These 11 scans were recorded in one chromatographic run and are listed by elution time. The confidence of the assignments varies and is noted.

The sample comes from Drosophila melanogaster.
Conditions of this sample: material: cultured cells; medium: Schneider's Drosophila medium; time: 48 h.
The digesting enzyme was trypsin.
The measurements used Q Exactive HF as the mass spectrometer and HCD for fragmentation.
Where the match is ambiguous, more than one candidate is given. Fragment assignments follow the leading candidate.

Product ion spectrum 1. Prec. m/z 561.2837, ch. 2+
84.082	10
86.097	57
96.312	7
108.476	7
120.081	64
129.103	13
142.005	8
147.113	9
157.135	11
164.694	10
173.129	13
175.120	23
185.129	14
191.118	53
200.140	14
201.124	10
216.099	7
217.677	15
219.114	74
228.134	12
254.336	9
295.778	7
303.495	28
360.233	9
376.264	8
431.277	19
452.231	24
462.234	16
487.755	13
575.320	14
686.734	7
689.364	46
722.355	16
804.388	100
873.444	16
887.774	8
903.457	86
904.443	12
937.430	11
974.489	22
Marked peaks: 175.120 is y1; 360.233 is y3; 431.277 is y4; 689.364 is y6; 804.388 is y7; 903.457 is y8; 452.231 is y8++; 974.489 is y9; 487.755 is y9++; 219.114 is b2; 191.118 is a2; 84.082 is imm K-NH3; 120.081 is imm F
Possible identities:
1. FAVDEEAGKR: secure
Modifications: none; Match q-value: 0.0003; Species: Drosophila melanogaster; Residues whose order the peaks leave open: G8-K9

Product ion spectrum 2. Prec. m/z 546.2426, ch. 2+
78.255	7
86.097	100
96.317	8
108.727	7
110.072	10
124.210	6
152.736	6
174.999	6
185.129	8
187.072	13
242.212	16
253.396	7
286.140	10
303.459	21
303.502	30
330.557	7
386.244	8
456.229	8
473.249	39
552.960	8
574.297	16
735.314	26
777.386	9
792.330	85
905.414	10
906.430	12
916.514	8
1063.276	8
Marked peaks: 473.249 is y5; 574.297 is y6; 735.314 is y7; 792.330 is y8; 905.414 is y9; 187.072 is b2; 286.140 is internal DIG; 86.097 is imm L/I
Possible identities:
1. ADIGC[+58.0055]TPGSGR: probable
Species: Bos taurus

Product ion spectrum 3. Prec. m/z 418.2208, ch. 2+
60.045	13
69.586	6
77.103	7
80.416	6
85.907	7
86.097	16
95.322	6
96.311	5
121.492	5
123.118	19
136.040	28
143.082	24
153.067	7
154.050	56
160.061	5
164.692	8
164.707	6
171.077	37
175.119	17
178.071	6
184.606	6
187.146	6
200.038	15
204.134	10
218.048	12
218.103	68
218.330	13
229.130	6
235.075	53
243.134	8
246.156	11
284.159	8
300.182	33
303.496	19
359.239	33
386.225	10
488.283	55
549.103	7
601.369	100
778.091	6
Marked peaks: 175.119 is y1; 246.156 is y2; 359.239 is y3; 488.283 is y4; 601.369 is y5; 235.075 is b2; 229.130 is y2-NH3; 171.077 is b2-CH4SO; 284.159 is b3-CH4SO; 60.045 is a1; 386.225 is precursor-CH4SO++; 86.097 is imm L/I
Possible identities:
1. SM(ox)IEIAR: secure
Modifications: oxidation on M2; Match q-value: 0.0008; Species: Drosophila melanogaster; Residues whose order the peaks leave open: S1-M2

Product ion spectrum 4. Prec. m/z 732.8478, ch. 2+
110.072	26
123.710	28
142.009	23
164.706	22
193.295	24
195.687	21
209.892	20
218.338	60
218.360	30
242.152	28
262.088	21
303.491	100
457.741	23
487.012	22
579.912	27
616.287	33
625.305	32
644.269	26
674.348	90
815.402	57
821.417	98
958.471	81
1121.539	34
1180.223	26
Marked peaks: 674.348 is y6; 821.417 is y7; 958.471 is y8; 1121.539 is y9; 625.305 is y11++; 110.072 is imm H
Possible identities:
1. TNGAYHFGEALER: probable
Modifications: none; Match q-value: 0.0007; Residues whose order the peaks leave open: T1-N2, G3-A4, G8-R13

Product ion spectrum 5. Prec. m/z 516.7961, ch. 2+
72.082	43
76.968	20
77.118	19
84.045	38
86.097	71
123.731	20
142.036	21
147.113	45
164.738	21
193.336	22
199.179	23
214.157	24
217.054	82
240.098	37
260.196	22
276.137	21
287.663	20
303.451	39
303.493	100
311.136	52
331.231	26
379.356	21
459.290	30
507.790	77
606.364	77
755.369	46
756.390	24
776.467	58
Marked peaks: 147.113 is y1; 260.196 is y2; 331.231 is y3; 459.290 is y4; 606.364 is y5; 776.467 is y7; 240.098 is b2-NH3; 311.136 is b3-NH3; 755.369 is b7-H2O; 507.790 is precursor-H2O++; 72.082 is imm V; 84.045 is imm Q-NH3; 86.097 is imm L/I
Possible identities:
1. QQAVFQAIK: secure
Modifications: none; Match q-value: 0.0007; Residues whose order the peaks leave open: A3-V4

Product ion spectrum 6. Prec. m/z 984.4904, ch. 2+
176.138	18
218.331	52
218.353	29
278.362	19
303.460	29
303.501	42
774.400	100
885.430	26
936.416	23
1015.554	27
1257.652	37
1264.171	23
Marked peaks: 774.400 is y7; 1015.554 is y9; 1257.652 is y11; 885.430 is y8-NH3; 936.416 is b8-NH3
Possible identities:
1. ITSYM(ox)VNQLQPTAQETK: uncertain

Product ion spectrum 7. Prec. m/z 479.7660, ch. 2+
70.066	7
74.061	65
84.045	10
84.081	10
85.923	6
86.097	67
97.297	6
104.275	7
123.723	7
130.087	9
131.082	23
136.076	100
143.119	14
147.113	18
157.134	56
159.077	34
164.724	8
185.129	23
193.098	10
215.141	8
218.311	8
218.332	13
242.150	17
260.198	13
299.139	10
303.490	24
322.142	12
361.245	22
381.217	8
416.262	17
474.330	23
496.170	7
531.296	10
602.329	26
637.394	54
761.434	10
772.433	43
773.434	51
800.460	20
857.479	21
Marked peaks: 147.113 is y1; 260.198 is y2; 361.245 is y3; 474.330 is y4; 637.394 is y5; 800.460 is y6; 857.479 is y7; 159.077 is b2; 322.142 is b3; 130.087 is y1-NH3; 74.061 is a1; 131.082 is a2; 215.141 is internal LT; 84.081 is imm K-NH3; 86.097 is imm L/I; 136.076 is imm Y
Possible identities:
1. TGYYLTIK: secure
Modifications: none; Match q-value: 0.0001; Species: Drosophila melanogaster; Residues whose order the peaks leave open: none
Further peaks fit a co-eluting peptide: ALGLADQLR (2+), giving 185.129 is b2; 242.150 is b3; 416.262 is y3; 602.329 is y5; 772.433 is y7

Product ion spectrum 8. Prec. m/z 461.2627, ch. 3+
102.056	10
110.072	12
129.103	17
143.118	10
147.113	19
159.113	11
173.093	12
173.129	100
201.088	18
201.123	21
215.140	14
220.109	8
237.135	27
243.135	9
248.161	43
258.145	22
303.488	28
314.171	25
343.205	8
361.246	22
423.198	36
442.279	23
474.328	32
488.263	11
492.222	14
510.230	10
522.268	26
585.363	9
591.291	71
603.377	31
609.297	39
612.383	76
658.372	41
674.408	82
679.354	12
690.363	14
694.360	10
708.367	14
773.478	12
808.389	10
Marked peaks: 147.113 is y1; 248.161 is y2; 361.246 is y3; 474.328 is y4; 603.377 is y5; 674.408 is y6; 773.478 is y7; 237.135 is b2; 423.198 is b4; 522.268 is b5; 609.297 is b6; 708.367 is b7; 129.103 is y1-H2O; 585.363 is y5-H2O; 591.291 is b6-H2O; 690.363 is b7-H2O; 173.093 is internal AE-CO; 201.088 is internal AE; 215.140 is internal IT; 243.135 is internal EL; 258.145 is internal SVA; 314.171 is internal AEL; 102.056 is imm E; 110.072 is imm H
Possible identities:
1. VHGEVSVAELITK: secure
Modifications: none; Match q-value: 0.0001; Species: Drosophila melanogaster; Residues whose order the peaks leave open: V1-H2, G3-E4

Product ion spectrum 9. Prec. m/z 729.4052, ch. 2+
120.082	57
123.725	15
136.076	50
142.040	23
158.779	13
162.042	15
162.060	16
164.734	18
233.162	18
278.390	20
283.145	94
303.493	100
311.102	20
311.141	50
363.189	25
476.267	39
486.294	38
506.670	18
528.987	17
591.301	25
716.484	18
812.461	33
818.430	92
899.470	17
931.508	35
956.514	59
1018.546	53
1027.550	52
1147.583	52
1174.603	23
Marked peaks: 486.294 is y4; 812.461 is y7; 899.470 is y8; 956.514 is y9; 1027.550 is y10; 1174.603 is y11; 120.082 is imm F
Possible identities:
1. GLLFAGSPTQPELK: probable
Modifications: none; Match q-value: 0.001; Species: Drosophila melanogaster; Residues whose order the peaks leave open: G1-L3, P8-Q10, P11-K14
Further peaks fit a co-eluting peptide: FYESLGAVDLTDK (2+), giving 311.141 is b2; 363.189 is y3; 591.301 is y5; 818.430 is y8; 931.508 is y9; 1018.546 is y10; 1147.583 is y11

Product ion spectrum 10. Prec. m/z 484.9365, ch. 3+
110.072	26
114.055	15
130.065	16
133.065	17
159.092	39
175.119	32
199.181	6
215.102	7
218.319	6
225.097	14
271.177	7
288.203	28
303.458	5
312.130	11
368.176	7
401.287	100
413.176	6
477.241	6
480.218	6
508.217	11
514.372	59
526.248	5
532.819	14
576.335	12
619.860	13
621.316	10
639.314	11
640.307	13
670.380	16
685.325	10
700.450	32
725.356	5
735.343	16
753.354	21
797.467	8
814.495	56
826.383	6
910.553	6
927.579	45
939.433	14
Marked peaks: 175.119 is y1; 288.203 is y2; 401.287 is y3; 514.372 is y4; 700.450 is y5; 814.495 is y6; 927.579 is y7; 532.819 is y8++; 576.335 is y9++; 619.860 is y10++; 670.380 is y11++; 114.055 is b1; 215.102 is b2; 639.314 is b6; 753.354 is b7; 939.433 is b8; 271.177 is y2-NH3; 797.467 is y6-NH3; 910.553 is y7-NH3; 508.217 is b5-H2O; 735.343 is b7-H2O; 368.176 is b7-H2O++; 725.356 is a7; 225.097 is internal SH; 312.130 is internal SSH; 413.176 is internal TSSH; 110.072 is imm H; 159.092 is imm W
Possible identities:
1. (ac)-ATSSHLNWLIIR: secure
Modifications: acetylation on the N-terminus; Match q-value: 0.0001; Residues whose order the peaks leave open: none

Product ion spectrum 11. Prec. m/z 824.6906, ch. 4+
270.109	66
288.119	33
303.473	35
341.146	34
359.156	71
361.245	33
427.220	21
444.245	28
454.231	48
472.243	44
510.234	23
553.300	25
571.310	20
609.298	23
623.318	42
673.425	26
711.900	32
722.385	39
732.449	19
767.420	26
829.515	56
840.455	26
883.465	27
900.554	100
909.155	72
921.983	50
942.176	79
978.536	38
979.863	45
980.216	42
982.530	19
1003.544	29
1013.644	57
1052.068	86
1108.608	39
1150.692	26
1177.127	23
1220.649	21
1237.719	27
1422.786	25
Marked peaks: 361.245 is y3; 673.425 is y6; 829.515 is y8; 900.554 is y9; 1013.644 is y10; 1150.692 is y11; 1237.719 is y12; 1422.786 is y15; 711.900 is y15++; 840.455 is y17++; 921.983 is y18++; 978.536 is y19++; 1052.068 is y20++; 1108.608 is y21++; 1177.127 is y22++; 1220.649 is y23++; 909.155 is y26+++; 942.176 is y27+++; 979.863 is y28+++; 1003.544 is y29+++; 288.119 is b3; 359.156 is b4; 472.243 is b5; 571.310 is b6; 767.420 is y16-NH3++; 270.109 is b3-H2O; 341.146 is b4-H2O; 454.231 is b5-H2O; 553.300 is b6-H2O; 444.245 is a5
Possible identities:
1. GTEALVGDLSHIFLYEQGGASHLAGVQLATLK: secure
Modifications: none; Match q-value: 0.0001; Species: Drosophila melanogaster; Residues whose order the peaks leave open: G1-E3, G7-L9, E16-Q17, G18-A20, G25-V26, Q27-A29, T30-K32